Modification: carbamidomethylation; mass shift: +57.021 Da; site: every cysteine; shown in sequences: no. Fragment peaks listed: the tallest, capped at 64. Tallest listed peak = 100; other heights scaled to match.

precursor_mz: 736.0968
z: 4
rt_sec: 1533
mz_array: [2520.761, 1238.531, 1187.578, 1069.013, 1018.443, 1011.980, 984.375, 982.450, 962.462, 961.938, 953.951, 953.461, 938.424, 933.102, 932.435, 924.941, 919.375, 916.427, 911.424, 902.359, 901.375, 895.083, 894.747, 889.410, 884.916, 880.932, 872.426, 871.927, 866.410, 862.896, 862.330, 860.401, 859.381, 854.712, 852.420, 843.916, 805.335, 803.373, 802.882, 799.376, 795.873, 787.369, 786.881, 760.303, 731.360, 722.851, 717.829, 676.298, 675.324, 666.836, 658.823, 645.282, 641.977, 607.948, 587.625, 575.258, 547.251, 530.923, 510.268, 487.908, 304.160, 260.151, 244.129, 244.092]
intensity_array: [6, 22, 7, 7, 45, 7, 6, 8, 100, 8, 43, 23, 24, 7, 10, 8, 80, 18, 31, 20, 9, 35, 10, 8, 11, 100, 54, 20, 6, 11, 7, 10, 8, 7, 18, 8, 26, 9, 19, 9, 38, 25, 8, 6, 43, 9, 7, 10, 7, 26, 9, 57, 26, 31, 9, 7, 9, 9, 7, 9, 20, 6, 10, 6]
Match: KMATDEENVYGLEENAQSRQESTRR
Estimated confidence: almost certain, 99%
Chemical formula: C118H193N39O47S; Calculated mass: 2940.3632 Da; Intensity explained: 67%; Source protein: GTPase IMAP family member 1 (GIMAP1, Q8WWP7); Residues: 5-29
Annotation:
m/z 244.092: int. EN
m/z 260.151: y4++
m/z 487.908: y12+++
m/z 510.268: y8++
m/z 530.923: y13+++
m/z 547.251: b5
m/z 587.625: y15+++
m/z 641.977: y16+++
m/z 666.836: y11++
m/z 676.298: b6
m/z 722.851: y12-NH3++
m/z 731.360: y12++
m/z 786.881: y13-H2O++
m/z 787.369: y13-NH3++
m/z 795.873: y13++
m/z 805.335: b7
m/z 843.916: y14-NH3++
m/z 852.420: y14++
m/z 871.927: y15-H2O++
m/z 872.426: y15-NH3++
m/z 880.932: y15++
m/z 894.747: y23+++
m/z 901.375: b8-H2O
m/z 902.359: b8-NH3
m/z 919.375: b8
m/z 938.424: y24+++
m/z 953.461: y16-H2O++
m/z 953.951: y16-NH3++
m/z 962.462: y16++
m/z 1018.443: b9
m/z 1069.013: y18++
m/z 1238.531: b11

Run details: Source organism: Homo sapiens. Sample details: clinical group: rheumatoid arthritis; material: CD4+ T cells; treatment: tocilizumab; time: 4 months; method: LC-MS/MS Q Exactive. Enzymatic digestion was performed using trypsin. How were the ions fragmented? By HCD.